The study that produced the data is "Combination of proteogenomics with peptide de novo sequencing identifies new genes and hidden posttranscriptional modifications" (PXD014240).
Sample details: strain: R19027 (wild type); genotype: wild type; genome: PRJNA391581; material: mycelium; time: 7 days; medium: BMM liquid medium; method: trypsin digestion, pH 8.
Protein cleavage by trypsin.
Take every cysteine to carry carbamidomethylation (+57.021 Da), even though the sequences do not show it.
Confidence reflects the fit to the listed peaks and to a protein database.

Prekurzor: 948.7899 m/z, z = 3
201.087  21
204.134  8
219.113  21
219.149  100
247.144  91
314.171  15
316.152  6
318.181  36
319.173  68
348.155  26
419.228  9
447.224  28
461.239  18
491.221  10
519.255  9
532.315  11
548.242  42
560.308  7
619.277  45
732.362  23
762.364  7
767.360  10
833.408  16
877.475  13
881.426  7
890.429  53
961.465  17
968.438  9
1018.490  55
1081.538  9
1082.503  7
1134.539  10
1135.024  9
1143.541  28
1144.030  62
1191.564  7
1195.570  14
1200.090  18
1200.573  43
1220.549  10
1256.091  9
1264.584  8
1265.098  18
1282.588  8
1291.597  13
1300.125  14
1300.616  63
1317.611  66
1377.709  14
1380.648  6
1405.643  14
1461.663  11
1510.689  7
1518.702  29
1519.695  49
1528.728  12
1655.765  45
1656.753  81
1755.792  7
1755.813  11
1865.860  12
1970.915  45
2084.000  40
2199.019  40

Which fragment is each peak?
319.173 -> y3 +GSR | 491.221 -> y5 +GD | 548.242 -> y6 +G | 619.277 -> y7 +A | 732.362 -> y8 +L | 833.408 -> y9 +T | 890.429 -> y10 +G | 961.465 -> y11 +A | 1018.490 -> y12 +G | 1220.549 -> y13 +W(ox) | 1317.611 -> y14 +P | 1461.663 -> y16 +GS | 1518.702 -> y17 +G | 1655.765 -> y18 +H | 247.144 -> b2 +VF | 318.181 -> b3 +A | 447.224 -> b4 +E | 560.308 -> b5 +L | 762.364 -> b7 +SD | 1865.860 -> b18-H2O | 219.149 -> a2 | 419.228 -> a4 | 532.315 -> a5 | 201.087 -> internal-AE | 219.113 -> internal-FA | 314.171 -> internal-AEL | 316.152 -> internal-LSD | 348.155 -> internal-FAE | 461.239 -> internal-FAEL | 1519.695 -> y17 M+1

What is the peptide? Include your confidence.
{"VFAELSDLSQVHGGSPW(ox)GAGTLAGGDGSR": "highly likely"}

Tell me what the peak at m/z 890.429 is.
The m/z 890.429 peak is y10, meaning the last 10 residues (GTLAGGDGSR), charge 1+.